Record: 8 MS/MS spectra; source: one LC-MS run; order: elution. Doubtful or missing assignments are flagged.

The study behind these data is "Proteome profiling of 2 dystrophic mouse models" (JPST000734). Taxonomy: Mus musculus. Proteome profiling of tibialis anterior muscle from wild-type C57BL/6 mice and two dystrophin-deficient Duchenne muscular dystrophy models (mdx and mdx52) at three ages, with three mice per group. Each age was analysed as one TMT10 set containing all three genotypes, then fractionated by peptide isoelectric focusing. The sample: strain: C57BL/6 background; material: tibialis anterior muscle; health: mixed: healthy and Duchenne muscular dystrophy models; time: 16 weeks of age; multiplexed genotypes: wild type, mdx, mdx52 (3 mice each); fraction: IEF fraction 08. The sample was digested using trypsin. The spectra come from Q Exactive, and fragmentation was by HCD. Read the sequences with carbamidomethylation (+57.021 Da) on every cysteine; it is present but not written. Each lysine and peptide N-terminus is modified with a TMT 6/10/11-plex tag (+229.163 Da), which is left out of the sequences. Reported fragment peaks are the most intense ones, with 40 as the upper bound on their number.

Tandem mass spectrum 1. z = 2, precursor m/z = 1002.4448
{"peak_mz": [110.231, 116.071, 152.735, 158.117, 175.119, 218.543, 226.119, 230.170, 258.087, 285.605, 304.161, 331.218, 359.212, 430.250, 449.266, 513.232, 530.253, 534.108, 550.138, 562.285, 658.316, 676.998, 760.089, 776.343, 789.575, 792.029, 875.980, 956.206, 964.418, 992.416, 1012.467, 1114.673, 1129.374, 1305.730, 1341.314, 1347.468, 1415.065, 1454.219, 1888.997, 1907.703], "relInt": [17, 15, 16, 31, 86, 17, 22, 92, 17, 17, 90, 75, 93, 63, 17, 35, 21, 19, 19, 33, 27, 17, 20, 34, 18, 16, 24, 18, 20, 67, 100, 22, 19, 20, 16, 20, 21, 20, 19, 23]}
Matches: {"EACGESEPQEGAPEER": "99%"}
Protein's organism: Mus musculus
What each peak is: 175.12 -> y1 | 226.12 -> int. PQ | 230.17 -> cleaved tag | 304.16 -> y2 | 331.22 -> a1 | 359.21 -> b1 | 430.25 -> b2 | 513.23 -> y4-NH3 | 530.25 -> y4 | 562.29 -> a3 | 658.32 -> y6 | 776.34 -> b5 | 964.42 -> a7 | 992.42 -> b7 | 1012.47 -> y9

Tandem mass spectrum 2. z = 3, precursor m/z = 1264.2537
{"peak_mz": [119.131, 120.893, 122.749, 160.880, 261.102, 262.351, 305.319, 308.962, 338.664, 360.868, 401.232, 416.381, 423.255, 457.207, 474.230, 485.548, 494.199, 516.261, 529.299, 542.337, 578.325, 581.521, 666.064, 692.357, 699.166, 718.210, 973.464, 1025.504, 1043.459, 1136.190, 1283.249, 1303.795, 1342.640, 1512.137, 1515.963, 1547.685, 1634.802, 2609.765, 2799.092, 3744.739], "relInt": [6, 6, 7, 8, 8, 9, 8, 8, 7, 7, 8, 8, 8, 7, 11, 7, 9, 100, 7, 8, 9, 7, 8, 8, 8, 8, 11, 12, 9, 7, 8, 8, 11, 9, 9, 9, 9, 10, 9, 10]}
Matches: unidentified

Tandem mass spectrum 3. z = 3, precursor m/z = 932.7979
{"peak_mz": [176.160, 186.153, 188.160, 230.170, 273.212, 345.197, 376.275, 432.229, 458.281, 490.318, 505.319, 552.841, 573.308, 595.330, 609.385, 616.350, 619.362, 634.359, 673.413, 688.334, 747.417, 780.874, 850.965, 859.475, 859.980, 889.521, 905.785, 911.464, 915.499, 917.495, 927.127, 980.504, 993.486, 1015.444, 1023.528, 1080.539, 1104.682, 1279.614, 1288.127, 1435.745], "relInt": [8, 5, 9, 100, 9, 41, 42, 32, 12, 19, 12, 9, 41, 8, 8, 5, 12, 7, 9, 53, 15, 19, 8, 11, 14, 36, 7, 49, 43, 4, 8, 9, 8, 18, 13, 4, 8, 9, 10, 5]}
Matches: {"DLDDM(ox)EDENEQLKQENK": "99%"}
Protein's organism: Mus musculus
What each peak is: 230.17 -> cleaved tag | 345.20 -> b1 | 376.28 -> y1 | 458.28 -> b2 | 490.32 -> y2 | 552.84 -> y5++ | 573.31 -> b3 | 609.39 -> y6++ | 619.36 -> y3 | 673.41 -> y7++ | 688.33 -> b4 | 747.42 -> y4 | 850.97 -> y10-NH3++ | 859.48 -> y10++ | 859.98 -> y10++ 13C | 911.46 -> parent-CH4SO+++ | 927.13 -> parent-NH3+++ | 1015.44 -> b7-CH4SO | 1104.68 -> y5

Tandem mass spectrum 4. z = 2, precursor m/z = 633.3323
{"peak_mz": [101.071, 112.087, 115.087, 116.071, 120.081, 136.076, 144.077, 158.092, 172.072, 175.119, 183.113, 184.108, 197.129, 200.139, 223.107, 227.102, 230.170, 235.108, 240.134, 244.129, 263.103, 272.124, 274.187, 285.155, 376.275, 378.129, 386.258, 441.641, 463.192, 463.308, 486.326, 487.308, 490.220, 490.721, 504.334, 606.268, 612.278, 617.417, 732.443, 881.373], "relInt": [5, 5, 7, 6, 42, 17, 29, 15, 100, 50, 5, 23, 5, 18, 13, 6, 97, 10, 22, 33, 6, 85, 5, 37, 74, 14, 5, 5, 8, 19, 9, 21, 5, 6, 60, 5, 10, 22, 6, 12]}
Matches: unknown

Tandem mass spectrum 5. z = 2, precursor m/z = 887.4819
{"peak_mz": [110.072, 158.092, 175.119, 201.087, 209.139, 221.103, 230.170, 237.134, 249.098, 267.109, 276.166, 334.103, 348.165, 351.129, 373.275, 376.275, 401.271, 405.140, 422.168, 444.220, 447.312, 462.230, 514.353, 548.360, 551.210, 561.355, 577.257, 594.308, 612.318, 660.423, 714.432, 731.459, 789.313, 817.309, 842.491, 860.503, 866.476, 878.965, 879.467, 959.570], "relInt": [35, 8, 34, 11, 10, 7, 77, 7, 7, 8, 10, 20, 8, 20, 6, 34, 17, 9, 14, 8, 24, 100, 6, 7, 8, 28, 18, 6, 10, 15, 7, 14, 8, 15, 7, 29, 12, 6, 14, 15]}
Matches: none found

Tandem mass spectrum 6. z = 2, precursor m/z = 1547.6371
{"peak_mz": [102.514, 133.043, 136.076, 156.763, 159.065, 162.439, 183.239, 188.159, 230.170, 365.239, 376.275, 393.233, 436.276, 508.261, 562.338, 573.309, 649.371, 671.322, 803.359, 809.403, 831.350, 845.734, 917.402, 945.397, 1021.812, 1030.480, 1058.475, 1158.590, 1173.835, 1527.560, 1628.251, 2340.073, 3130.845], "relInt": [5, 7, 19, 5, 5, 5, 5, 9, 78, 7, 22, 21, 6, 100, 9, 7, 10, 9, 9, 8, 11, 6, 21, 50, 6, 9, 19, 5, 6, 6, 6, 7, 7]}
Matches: {"YDYCNIPECEEECMYCSGEK": "99%"}
Protein's organism: Mus musculus
What each peak is: 133.04 -> immonium C(cam) | 136.08 -> immonium Y | 230.17 -> cleaved tag | 365.24 -> a1 | 376.28 -> y1 | 393.23 -> b1 | 508.26 -> b2 | 562.34 -> y3 | 649.37 -> y4 | 671.32 -> b3 | 803.36 -> a4 | 809.40 -> y5 | 831.35 -> b4 | 917.40 -> a5 | 945.40 -> b5 | 1030.48 -> a6 | 1058.48 -> b6

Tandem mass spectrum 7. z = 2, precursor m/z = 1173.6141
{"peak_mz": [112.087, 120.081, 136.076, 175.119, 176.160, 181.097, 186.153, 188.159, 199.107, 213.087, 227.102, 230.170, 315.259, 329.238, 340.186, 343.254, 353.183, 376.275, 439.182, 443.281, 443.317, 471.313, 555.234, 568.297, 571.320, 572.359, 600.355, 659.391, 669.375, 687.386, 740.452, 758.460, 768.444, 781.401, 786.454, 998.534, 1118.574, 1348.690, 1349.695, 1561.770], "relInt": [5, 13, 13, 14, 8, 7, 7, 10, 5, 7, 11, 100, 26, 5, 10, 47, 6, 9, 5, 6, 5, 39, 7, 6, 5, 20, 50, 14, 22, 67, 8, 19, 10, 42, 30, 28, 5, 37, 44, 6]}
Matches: {"LQESVPDPELIDLIYCGR": "99%"}
Protein's organism: Mus musculus
What each peak is: 112.09 -> immonium R-NH3 | 136.08 -> immonium Y | 175.12 -> y1 | 199.11 -> int. PE-CO | 213.09 -> int. PD | 227.10 -> int. PE | 230.17 -> cleaved tag | 315.26 -> a1 | 340.19 -> int. PEL | 343.25 -> b1 | 439.18 -> int. PDPE | 443.32 -> a2 | 471.31 -> b2 | 555.23 -> y4 | 568.30 -> int. PELID | 572.36 -> a3 | 600.36 -> b3 | 659.39 -> a4 | 669.38 -> b4-H2O | 687.39 -> b4 | 758.46 -> a5 | 768.44 -> b5-H2O | 781.40 -> y6 | 786.45 -> b5 | 998.53 -> b7 | 1348.69 -> y11 | 1349.70 -> y11 13C

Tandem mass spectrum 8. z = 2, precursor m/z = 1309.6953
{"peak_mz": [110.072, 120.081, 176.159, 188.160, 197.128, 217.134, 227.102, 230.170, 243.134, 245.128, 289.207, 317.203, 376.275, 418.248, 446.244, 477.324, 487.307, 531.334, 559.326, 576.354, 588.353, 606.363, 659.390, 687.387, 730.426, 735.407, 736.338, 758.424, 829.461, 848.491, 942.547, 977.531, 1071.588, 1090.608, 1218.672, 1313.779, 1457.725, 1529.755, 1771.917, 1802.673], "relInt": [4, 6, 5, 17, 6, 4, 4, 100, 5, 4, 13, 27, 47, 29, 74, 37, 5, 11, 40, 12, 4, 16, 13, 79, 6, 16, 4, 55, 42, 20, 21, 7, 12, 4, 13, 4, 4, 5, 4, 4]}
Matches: {"SELQAALEEAEGALELEETK": "99%"}
Protein's organism: Mus musculus
What each peak is: 230.17 -> cleaved tag | 243.13 -> int. EL | 289.21 -> a1 | 317.20 -> b1 | 376.28 -> y1 | 418.25 -> a2 | 446.24 -> b2 | 477.32 -> y2 | 531.33 -> a3 | 559.33 -> b3 | 588.35 -> y3-H2O | 606.36 -> y3 | 659.39 -> a4 | 687.39 -> b4 | 730.43 -> a5 | 735.41 -> y4 | 758.42 -> b5 | 829.46 -> b6 | 848.49 -> y5 | 942.55 -> b7 | 977.53 -> y6 | 1071.59 -> b8 | 1090.61 -> y7 | 1218.67 -> y9 | 1457.73 -> b12 | 1771.92 -> y14-H2O